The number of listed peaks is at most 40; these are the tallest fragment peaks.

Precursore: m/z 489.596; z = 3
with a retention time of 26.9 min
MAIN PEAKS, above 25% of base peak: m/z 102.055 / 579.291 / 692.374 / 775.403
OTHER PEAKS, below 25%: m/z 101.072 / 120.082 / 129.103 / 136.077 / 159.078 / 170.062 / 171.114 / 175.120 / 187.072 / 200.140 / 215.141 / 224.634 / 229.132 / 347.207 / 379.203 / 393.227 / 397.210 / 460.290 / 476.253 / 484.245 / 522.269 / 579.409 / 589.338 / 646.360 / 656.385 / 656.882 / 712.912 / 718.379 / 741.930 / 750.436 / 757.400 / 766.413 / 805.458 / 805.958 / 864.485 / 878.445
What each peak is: E immonium (102.06), F immonium (120.08), Y immonium (136.08), internal GE-CO (159.08), internal IG (171.11), y1 (175.12), internal GE (187.07), y2-NH3 (229.13), b3 (379.20), y3 (393.23), internal PIGE (397.21), b4 (476.25), y4 (522.27), y5 (579.29), b5 (589.34), b6 (646.36), y6 (692.37), b7 (775.40), y8 (878.45)
Best candidate: KYSPIGELGEFAR
Reliability: confident, 99%
Close rivals: nothing close
Modifications: none
Theoretical neutral mass: 1465.7565 Da
Bonds covered: 9 of 12
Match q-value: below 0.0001
Protein match: Stage V sporulation protein T (DEACI_0532, A0A8S0W1U2)
Position in protein: 48-60
Measured neutral mass: 1465.766 Da
Residues the ladder does not order: K1-S3, F11-A12

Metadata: This one is from Acididesulfobacillus acetoxydans. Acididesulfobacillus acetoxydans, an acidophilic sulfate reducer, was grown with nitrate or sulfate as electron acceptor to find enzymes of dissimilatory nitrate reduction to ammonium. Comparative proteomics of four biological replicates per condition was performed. Experimental condition: strain: DSM 29876; material: cells; medium: anoxic basal medium with glycerol and yeast extract; time: mid-exponential phase; treatment: nitrate as electron acceptor (20 mM nitrate). The digesting enzyme was trypsin. For these measurements the instrument was Orbitrap Exploris 480 and fragmentation was done by HCD.